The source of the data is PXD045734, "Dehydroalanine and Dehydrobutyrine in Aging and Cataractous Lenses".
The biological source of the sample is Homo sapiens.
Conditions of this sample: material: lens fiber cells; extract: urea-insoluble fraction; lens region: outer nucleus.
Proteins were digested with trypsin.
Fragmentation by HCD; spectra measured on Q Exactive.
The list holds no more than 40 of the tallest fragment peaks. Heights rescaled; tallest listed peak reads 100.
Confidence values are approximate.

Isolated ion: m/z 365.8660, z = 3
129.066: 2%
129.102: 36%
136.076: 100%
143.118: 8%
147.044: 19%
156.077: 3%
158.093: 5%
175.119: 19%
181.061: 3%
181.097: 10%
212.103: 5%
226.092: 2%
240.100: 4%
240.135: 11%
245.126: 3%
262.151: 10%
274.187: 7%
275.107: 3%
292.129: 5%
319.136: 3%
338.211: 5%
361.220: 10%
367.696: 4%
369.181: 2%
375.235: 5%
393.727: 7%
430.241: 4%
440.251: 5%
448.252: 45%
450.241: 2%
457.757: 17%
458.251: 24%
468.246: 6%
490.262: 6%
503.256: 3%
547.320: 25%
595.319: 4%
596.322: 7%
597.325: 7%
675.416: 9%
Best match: YQEKVSSVR 99%
Formula: C47H78N14O16; Calculated monoisotopic mass: 1094.5720 Da; Precursor error: +3.8 ppm; Bond coverage: 7 of 8; From protein: Beta-crystallin B2 (CRYBB2, P43320); Position in protein: 137-145; Taxon: Homo sapiens; Observed mass: 1094.576 Da
Interpreted peaks:
129.066: 2% = n/a
129.102: 36% = n/a
136.076: 100% = Imm-Y
143.118: 8% = n/a
147.044: 19% = n/a
156.077: 3% = n/a
158.093: 5% = y(1)-NH3
175.119: 19% = y(1)
181.061: 3% = n/a
181.097: 10% = n/a
212.103: 5% = n/a
226.092: 2% = n/a
240.100: 4% = n/a
240.135: 11% = n/a
245.126: 3% = n/a
262.151: 10% = n/a
274.187: 7% = y(2)
275.107: 3% = n/a
292.129: 5% = b(2)
319.136: 3% = n/a
338.211: 5% = y(6)^2
361.220: 10% = y(3)
367.696: 4% = n/a
369.181: 2% = n/a
375.235: 5% = n/a
393.727: 7% = y(7)-H2O^2
430.241: 4% = y(4)-H2O
440.251: 5% = n/a
448.252: 45% = y(4)
450.241: 2% = n/a
457.757: 17% = y(8)-H2O^2
458.251: 24% = y(8)-NH3^2
468.246: 6% = n/a
490.262: 6% = n/a
503.256: 3% = n/a
547.320: 25% = y(5)
595.319: 4% = n/a
596.322: 7% = n/a
597.325: 7% = n/a
675.416: 9% = y(6)